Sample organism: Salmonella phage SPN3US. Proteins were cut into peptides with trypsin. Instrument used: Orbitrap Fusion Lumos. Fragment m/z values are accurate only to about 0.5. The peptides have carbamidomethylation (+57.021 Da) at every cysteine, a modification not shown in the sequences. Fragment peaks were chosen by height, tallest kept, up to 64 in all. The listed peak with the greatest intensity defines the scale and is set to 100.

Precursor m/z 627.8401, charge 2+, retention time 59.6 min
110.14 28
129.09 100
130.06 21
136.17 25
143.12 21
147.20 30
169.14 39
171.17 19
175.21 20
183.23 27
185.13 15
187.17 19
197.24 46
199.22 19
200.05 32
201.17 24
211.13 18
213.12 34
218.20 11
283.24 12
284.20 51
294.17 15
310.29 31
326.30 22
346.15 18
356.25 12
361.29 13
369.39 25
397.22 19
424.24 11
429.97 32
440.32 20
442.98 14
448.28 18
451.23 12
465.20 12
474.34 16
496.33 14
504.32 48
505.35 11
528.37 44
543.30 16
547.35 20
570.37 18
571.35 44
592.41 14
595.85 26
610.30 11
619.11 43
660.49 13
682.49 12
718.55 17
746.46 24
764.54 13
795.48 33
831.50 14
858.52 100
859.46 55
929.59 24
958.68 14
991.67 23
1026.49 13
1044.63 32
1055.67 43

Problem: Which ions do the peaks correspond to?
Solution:
175.21: y(1)
183.23: a(2)
211.13: b(2)
326.30: b(3)
361.29: y(3)
397.22: b(4)
429.97: y(8)++
448.28: y(4)
547.35: y(5)
571.35: y(11)++
619.11: precursor-H2O++
660.49: y(6)
858.52: y(8)
859.46: y(8) isotope
929.59: y(9)
1026.49: y(10)-H2O
1044.63: y(10)

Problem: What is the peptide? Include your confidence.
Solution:
* LPDAPTIVSEGR, confident

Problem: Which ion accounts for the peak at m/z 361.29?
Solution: The identity of the m/z 361.29 peak is y(3): the last 3 residues (EGR), charge 1+.

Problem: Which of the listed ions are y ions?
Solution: y1, y3, y4, y5, y6, y8, y9, y10 and y11.